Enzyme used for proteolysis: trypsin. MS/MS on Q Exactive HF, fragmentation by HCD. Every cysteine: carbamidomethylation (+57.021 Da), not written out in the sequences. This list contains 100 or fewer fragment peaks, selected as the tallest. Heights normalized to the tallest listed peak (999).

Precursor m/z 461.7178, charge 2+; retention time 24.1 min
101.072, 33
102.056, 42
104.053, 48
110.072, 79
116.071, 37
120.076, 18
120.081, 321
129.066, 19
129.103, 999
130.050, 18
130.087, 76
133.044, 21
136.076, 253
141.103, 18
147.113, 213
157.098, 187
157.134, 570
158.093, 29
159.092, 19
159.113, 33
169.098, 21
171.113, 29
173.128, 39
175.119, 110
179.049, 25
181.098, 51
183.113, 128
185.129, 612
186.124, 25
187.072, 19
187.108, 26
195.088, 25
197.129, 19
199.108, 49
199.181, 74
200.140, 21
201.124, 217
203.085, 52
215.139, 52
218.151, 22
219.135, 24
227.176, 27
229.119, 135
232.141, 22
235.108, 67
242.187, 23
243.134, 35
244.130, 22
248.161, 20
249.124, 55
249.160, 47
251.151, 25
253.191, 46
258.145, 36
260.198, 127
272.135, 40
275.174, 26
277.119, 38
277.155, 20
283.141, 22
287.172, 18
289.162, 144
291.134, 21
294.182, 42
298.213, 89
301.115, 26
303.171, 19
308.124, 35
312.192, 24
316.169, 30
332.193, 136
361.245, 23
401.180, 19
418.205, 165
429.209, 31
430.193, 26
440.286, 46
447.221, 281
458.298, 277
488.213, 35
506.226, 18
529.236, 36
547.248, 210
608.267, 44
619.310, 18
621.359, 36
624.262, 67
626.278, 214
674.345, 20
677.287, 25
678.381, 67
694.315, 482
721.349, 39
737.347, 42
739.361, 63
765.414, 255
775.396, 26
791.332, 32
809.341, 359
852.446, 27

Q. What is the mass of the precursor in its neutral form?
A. Evaluating 2 × (m/z − 1.00728) gives 921.421 Da.

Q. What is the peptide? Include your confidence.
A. LDFEENR (almost certain, 99%)

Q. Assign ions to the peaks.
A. y5 = 694.32 | y6 = 809.34 | immonium F = 120.08 | a2 = 201.12 | y4 = 547.25 | y3 = 418.21 | y2 = 289.16 | b2 = 229.12 | y1 = 175.12 | immonium E = 102.06 | y2-17 = 272.14 | y4-18 = 529.24 | y6-18 = 791.33 | y1-17 = 158.09 | y5-17 = 677.29 | y3-17 = 401.18